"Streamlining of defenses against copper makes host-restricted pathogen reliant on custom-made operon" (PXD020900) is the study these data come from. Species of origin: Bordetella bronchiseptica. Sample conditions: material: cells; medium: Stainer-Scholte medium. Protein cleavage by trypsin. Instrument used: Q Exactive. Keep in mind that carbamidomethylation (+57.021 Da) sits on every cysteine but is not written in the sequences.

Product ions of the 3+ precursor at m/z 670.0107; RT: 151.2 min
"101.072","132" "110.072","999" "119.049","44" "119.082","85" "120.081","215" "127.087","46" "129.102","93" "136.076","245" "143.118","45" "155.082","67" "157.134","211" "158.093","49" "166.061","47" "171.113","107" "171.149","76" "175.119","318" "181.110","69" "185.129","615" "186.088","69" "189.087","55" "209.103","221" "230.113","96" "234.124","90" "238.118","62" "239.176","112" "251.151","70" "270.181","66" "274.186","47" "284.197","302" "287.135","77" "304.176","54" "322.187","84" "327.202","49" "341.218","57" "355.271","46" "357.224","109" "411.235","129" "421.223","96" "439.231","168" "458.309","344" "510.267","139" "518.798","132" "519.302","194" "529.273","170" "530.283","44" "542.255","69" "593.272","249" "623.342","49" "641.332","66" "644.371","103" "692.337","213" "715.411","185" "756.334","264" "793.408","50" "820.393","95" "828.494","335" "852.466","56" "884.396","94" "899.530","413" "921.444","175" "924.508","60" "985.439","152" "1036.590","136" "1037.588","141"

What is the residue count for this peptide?
Residue count: 19.

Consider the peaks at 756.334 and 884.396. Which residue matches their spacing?
The difference is 128.062, which corresponds to glutamine (Q), residue mass 128.059.

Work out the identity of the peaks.
y1 +R	175.119
y2 +V	274.186
y3 +M[Oxidation]	421.223
y5 +GD	593.272
y6 +Y	756.334
y7 +Q	884.396
y8 +T	985.439
b2 +IA	185.129
b3 +V	284.197
b10	924.508
y1-NH3	158.093
y3-CH4SO	357.224
y5-CH4SO	529.273
y6-CH4SO	692.337
y7-CH4SO	820.393
y8-CH4SO	921.444
a2	157.134
internal AVV	270.181
internal TGQ	287.135
internal AVVG	327.202
imm Q	101.072
imm Y	136.076

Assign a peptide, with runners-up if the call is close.
IAVVGPTTGQVTQYGDM[Oxidation]VR - firm
Looks chimeric with: STIHALAADLGLR [z=2] - b2 189.087, b4 439.231, y4 458.309, b5 510.267, y6 644.371, y7 715.411, y8 828.494, y9 899.530, y10 1036.590